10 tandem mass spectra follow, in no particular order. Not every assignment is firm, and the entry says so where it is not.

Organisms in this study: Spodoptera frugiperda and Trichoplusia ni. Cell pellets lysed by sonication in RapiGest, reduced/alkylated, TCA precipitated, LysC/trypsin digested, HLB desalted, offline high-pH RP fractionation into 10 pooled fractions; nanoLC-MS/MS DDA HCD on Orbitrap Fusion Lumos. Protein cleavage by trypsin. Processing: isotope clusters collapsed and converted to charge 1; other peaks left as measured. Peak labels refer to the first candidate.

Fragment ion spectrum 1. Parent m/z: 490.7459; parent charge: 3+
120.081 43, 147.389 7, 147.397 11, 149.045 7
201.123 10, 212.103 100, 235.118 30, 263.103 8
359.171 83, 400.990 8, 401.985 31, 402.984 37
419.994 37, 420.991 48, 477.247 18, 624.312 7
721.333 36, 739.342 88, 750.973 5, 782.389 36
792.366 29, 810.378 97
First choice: no peptide assigned
Measured neutral mass: 1469.216 Da

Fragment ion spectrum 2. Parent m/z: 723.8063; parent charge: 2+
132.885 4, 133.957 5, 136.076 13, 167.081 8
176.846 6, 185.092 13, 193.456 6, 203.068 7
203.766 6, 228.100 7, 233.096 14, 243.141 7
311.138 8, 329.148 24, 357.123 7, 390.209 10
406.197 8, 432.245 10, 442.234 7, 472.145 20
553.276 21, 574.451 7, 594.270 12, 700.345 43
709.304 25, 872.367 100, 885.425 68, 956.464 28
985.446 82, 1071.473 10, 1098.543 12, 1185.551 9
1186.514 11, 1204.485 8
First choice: unknown
Measured neutral mass: 1445.598 Da

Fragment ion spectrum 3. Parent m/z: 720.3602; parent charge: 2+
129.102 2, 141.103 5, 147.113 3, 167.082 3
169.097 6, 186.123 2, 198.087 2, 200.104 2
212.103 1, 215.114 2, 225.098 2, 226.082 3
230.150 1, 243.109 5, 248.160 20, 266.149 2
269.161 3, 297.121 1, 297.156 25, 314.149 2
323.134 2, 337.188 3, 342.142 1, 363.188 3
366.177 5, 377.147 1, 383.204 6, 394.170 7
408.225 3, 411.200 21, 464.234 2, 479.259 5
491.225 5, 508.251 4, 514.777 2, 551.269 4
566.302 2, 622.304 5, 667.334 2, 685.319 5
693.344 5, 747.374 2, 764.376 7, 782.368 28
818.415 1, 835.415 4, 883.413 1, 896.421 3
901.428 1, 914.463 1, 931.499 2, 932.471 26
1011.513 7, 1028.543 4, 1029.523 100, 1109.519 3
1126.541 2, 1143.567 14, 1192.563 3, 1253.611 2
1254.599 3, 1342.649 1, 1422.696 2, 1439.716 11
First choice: none found
Measured neutral mass: 1438.706 Da

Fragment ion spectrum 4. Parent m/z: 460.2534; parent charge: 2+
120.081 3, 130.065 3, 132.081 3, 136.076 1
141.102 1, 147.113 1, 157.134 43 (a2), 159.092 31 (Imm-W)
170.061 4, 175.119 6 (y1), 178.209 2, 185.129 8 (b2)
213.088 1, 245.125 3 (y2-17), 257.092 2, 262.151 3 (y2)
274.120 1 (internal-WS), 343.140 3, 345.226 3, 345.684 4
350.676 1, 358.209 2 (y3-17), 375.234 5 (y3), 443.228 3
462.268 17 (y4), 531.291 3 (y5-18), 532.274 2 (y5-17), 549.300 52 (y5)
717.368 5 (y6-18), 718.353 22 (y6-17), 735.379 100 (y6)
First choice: AIWSSLSR [high]
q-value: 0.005; Measured neutral mass: 918.492 Da; Residues whose order the peaks leave open: A1-I2

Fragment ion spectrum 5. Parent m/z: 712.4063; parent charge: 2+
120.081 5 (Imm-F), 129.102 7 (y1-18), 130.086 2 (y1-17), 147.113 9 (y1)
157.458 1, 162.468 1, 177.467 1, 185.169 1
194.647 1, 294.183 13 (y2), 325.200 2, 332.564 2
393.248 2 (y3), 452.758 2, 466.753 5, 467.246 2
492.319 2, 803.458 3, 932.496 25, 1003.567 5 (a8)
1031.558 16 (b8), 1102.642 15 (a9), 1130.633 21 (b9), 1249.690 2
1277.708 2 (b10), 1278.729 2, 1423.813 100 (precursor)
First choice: TRKFLQQEVFK [medium]
Measured neutral mass: 1422.798 Da

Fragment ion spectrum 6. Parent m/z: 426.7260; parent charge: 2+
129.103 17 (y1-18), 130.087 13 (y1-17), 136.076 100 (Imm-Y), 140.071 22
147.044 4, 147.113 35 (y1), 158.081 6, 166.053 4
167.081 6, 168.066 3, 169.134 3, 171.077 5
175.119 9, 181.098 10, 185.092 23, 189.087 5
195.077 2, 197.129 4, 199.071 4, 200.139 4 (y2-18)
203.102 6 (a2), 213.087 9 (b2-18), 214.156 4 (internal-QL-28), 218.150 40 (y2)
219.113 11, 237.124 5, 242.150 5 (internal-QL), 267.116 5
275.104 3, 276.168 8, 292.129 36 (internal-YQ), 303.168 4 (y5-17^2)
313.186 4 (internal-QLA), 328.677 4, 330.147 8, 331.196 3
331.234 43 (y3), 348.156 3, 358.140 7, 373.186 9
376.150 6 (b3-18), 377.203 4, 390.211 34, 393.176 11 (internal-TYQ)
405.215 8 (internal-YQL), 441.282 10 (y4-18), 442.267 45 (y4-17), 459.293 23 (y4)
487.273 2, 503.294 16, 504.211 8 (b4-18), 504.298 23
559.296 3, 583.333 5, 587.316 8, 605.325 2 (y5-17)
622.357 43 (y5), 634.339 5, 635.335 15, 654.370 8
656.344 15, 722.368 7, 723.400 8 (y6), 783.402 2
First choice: ETYQLAK [high]
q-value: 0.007; Measured neutral mass: 851.437 Da; Residues whose order the peaks leave open: none

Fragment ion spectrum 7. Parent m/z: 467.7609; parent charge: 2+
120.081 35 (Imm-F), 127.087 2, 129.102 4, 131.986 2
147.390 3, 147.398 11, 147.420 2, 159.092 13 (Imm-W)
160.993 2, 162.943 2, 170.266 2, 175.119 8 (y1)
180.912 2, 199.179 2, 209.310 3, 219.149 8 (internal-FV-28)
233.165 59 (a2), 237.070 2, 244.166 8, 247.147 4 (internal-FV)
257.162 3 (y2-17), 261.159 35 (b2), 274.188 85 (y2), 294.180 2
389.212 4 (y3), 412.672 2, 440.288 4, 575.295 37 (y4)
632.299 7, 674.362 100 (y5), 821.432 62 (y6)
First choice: IFVWDVR [fairly high]
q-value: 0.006; Measured neutral mass: 933.507 Da; Residues whose order the peaks leave open: none

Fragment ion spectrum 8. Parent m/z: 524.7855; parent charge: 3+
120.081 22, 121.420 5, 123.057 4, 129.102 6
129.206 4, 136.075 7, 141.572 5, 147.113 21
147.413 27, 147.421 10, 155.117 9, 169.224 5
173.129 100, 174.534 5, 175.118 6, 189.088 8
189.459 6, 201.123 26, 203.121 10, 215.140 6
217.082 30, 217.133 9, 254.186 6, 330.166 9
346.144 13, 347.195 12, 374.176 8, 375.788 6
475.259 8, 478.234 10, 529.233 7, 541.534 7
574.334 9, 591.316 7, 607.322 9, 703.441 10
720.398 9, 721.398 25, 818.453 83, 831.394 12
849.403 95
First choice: unassigned
Measured neutral mass: 1571.335 Da

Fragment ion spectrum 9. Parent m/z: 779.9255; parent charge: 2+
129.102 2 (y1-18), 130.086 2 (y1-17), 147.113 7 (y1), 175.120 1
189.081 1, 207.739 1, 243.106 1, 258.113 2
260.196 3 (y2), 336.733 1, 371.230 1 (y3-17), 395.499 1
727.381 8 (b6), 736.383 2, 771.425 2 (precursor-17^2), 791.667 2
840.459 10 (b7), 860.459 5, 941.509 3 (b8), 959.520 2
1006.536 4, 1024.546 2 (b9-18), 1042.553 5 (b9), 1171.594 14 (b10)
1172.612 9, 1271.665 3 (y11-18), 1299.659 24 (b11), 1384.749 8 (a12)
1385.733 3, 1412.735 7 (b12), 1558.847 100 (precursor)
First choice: IRQEAEITTEQIK [high]
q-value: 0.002; Measured neutral mass: 1557.836 Da; Residues whose order the peaks leave open: I1-E6

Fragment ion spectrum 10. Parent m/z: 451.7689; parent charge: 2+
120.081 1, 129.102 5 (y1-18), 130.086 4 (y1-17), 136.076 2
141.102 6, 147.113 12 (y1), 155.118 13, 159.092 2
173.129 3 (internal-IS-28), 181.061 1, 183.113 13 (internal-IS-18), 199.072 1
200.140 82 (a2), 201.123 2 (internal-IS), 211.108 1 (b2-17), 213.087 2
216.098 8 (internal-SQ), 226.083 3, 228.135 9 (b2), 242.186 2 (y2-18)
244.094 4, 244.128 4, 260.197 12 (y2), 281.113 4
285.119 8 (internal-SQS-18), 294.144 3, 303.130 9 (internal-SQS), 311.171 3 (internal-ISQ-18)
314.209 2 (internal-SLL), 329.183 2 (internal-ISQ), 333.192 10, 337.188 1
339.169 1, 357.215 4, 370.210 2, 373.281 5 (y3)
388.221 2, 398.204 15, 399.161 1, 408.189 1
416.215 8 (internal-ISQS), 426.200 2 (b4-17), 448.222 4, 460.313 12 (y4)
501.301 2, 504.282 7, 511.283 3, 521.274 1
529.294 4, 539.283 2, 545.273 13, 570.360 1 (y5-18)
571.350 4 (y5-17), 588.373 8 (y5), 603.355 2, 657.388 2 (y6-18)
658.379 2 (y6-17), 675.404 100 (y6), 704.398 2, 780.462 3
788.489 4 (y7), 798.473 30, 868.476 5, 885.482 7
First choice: NISQSLLK [high]
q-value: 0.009; Measured neutral mass: 901.523 Da; Residues whose order the peaks leave open: none